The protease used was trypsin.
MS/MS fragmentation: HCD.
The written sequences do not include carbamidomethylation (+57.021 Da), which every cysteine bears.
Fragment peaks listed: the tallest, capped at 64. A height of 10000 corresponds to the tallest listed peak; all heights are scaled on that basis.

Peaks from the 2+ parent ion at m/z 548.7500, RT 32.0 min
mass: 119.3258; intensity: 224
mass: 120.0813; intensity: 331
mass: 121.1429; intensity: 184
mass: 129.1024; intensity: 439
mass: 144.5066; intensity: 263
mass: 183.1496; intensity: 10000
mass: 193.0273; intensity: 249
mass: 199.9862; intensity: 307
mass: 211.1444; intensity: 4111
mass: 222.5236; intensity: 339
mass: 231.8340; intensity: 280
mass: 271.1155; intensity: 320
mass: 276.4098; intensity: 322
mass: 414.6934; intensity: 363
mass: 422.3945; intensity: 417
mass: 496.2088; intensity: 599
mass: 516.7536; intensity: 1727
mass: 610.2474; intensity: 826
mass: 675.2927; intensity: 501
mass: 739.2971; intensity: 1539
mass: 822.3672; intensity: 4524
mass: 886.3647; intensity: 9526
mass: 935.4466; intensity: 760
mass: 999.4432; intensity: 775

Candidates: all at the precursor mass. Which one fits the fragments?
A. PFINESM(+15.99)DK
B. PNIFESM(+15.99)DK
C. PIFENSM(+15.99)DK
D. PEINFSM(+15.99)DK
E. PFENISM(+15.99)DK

C

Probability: 90%
Interpreted peaks: {"496.2088": "y4+", "610.2474": "y5+", "739.2971": "y6+", "886.3647": "y7+", "999.4432": "y8+", "211.1444": "b2+", "129.1024": "y1-H2O+", "675.2927": "y6-CH4SO+", "822.3672": "y7-CH4SO+", "935.4466": "y8-CH4SO+", "183.1496": "a2+", "516.7536": "precursor-CH4SO++", "120.0813": "imm. F"}